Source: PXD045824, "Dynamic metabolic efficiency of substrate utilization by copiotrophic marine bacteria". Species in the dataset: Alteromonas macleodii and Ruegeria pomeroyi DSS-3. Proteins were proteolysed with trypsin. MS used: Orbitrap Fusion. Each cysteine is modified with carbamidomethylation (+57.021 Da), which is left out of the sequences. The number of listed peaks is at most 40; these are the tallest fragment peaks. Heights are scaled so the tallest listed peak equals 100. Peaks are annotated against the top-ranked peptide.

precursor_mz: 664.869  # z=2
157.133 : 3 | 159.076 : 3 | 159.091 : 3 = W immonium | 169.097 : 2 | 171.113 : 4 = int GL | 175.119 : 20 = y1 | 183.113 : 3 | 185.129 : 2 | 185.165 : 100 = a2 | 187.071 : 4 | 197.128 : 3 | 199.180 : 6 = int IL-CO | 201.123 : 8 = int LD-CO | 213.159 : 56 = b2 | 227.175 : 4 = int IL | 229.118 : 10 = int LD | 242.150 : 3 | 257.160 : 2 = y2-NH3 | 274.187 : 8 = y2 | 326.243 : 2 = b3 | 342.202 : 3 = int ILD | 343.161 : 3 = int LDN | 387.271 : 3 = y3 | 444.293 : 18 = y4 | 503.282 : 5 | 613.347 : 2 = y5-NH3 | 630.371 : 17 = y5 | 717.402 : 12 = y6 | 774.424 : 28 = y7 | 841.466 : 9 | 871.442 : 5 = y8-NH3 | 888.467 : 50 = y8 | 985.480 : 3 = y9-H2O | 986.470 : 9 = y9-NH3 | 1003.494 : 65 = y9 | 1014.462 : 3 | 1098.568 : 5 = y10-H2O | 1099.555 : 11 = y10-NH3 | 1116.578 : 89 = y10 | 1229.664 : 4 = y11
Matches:
#1 VILDNGSWGLVR: almost certain
Mods: none | Theoretical neutral mass: 1327.7248 Da | Share of listed intensity explained: 93% | Bond coverage: 11 of 11 | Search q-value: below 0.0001 | Neutral mass: 1327.723 Da